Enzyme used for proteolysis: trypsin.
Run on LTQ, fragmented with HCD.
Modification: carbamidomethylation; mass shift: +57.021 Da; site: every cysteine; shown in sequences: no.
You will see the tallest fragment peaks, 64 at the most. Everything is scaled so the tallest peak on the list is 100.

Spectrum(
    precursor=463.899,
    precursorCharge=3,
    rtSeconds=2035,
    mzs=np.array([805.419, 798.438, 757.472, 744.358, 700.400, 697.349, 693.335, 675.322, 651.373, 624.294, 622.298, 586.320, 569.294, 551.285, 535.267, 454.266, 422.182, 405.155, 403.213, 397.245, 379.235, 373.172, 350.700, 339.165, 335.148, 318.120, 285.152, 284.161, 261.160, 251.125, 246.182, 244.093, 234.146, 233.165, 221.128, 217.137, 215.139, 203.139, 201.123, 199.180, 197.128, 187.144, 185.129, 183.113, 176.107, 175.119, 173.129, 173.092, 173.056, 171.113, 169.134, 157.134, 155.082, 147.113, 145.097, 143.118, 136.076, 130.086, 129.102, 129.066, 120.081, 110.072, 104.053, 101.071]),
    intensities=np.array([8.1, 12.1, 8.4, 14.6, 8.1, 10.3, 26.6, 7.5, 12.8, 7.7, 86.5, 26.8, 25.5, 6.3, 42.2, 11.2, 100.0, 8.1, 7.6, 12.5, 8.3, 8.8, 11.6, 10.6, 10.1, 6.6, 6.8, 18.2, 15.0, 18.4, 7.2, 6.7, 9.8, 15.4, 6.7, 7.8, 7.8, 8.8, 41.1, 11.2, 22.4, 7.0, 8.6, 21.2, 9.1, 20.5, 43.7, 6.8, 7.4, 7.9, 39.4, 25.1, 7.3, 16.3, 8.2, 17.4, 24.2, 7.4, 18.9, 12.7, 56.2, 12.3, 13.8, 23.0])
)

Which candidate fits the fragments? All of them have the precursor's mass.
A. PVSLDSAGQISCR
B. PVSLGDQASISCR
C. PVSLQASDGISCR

B (PVSLGDQASISCR).

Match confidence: 0.99
Labelled peaks:
- 175.12: y1
- 335.15: y2
- 422.18: y3
- 535.27: y4
- 622.30: y5
- 693.34: y6
- 197.13: b2
- 284.16: b3
- 397.25: b4
- 454.27: b5
- 569.29: b6
- 697.35: b7
- 318.12: y2-17
- 405.16: y3-17
- 675.32: y6-18
- 379.24: b4-18
- 551.29: b6-18
- 169.13: a2
- 143.12: LG-28 internal
- 171.11: LG internal
- 173.06: GD internal
- 173.13: SL-28 internal
- 183.11: SL-18 internal
- 201.12: SL internal
- 244.09: DQ internal
- 373.17: SLGD internal
- 101.07: immonium Q